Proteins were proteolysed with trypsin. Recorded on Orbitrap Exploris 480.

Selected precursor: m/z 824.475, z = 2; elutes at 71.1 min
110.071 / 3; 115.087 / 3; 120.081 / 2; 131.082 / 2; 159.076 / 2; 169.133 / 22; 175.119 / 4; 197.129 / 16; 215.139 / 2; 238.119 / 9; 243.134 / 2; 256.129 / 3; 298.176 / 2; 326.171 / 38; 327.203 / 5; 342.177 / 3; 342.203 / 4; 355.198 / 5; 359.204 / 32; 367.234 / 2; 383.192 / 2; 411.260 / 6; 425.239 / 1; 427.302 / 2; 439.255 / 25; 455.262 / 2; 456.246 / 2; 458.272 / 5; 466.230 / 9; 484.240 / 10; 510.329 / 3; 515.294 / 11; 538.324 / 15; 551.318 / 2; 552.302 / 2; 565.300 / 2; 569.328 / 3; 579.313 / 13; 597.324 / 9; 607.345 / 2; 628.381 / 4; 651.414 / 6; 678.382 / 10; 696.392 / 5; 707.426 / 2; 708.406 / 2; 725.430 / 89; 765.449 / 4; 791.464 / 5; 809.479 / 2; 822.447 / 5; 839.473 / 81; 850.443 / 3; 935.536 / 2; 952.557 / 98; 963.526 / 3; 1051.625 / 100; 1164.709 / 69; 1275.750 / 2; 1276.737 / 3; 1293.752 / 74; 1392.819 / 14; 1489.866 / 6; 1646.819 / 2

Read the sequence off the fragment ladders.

The precursor sits at m/z 824.475 with charge 2+, so the neutral mass is 1646.935 Da.

For the y series, read from the C-terminus and start from water plus a proton (19.018):
y1 175.119: +156.101 = R
y3 359.204: +184.085 = a gap, perhaps P + S
y4 458.272: +99.068 = V
y5 515.294: +57.022 = G
y6 628.381: +113.087 = L/I
y7 725.430: +97.049 = P
y8 839.473: +114.043 = N
y9 952.557: +113.084 = L/I
y10 1051.625: +99.068 = V
y11 1164.709: +113.084 = L/I
y12 1293.752: +129.043 = E
y13 1392.819: +99.067 = V
y14 1489.866: +97.047 = P
From the last y ion up to MH+: 158.08 = a gap, perhaps A + S, or G + T

Stepping through the b ions from the N-terminus, beginning from a proton (1.007):
b2 159.076: +158.069 = a gap, perhaps A + S, or G + T
b3 256.129: +97.053 = P
b4 355.198: +99.069 = V
b5 484.240: +129.042 = E
b6 597.324: +113.084 = L/I
b7 696.392: +99.068 = V
b8 809.479: +113.087 = L/I

Combined: <gap 158.069>PVELVLNPLGV<gap 184.085>R. These steps give only the mass of each gap. L stands for leucine or isoleucine, which have the same mass.

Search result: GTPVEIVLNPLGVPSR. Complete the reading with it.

Gap 158.069 -> GT (158.069)
Gap 184.085 -> PS (184.085)
Total: 1646.936 Da calculated, 1646.935 Da from the precursor.

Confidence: 0.99
Assignments: 175.119: y1, 359.204: y3, 458.272: y4, 515.294: y5, 628.381: y6, 725.430: y7, 839.473: y8, 952.557: y9, 1051.625: y10, 1164.709: y11, 1293.752: y12, 1392.819: y13, 1489.866: y14, 159.076: b2, 256.129: b3, 355.198: b4, 484.240: b5, 597.324: b6, 696.392: b7, 809.479: b8, 342.177: y3-NH3, 707.426: y7-H2O, 708.406: y7-NH3, 822.447: y8-NH3, 935.536: y9-NH3, 1275.750: y12-H2O, 238.119: b3-H2O, 466.230: b5-H2O, 579.313: b6-H2O, 678.382: b7-H2O, 791.464: b8-H2O, 131.082: a2, 327.203: a4, 456.246: a5, 569.328: a6, 169.133: int(PV-CO), 197.129: int(PV), 215.139: int(EI-CO), 243.134: int(EI), 298.176: int(TPV), 326.171: int(PVE), 342.203: int(VEI), 367.234: int(PLGV), 439.255: int(PVEI), 538.324: int(PVEIV), 551.318: int(PLGVPS)